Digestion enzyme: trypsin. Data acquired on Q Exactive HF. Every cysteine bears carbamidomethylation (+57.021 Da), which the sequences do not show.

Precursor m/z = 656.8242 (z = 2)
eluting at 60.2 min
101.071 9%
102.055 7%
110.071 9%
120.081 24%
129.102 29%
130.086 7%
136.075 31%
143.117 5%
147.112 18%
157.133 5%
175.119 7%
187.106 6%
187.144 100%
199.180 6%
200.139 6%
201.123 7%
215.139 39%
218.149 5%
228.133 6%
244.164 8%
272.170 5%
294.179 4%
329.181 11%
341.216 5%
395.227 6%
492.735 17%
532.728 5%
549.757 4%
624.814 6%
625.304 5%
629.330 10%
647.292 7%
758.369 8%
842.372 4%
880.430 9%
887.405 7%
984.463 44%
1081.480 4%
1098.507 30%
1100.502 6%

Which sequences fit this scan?
- TINPEESFTFK (0.99)

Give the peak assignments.
| m/z | ion |
|---|---|
| 102.055 | Imm-E |
| 120.081 | Imm-F |
| 129.102 | y1-H2O |
| 130.086 | y1-NH3 |
| 147.112 | y1 |
| 187.144 | a2 |
| 200.139 | int IN-CO |
| 215.139 | b2 |
| 228.133 | int IN |
| 294.179 | y2 |
| 329.181 | b3 |
| 395.227 | y3 |
| 492.735 | y8²⁺ |
| 549.757 | y9²⁺ |
| 629.330 | y5 |
| 758.369 | y6 |
| 887.405 | y7 |
| 984.463 | y8 |
| 1081.480 | y9-NH3 |
| 1098.507 | y9 |

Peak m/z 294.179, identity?
m/z 294.179 is y2: the last 2 residues (FK), charge 1+.

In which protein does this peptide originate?
Endonuclease/exonuclease/phosphatase domain-containing protein (103316704, A0A7M7H7C7), residues 138 to 148.

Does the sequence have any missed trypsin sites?
There are none.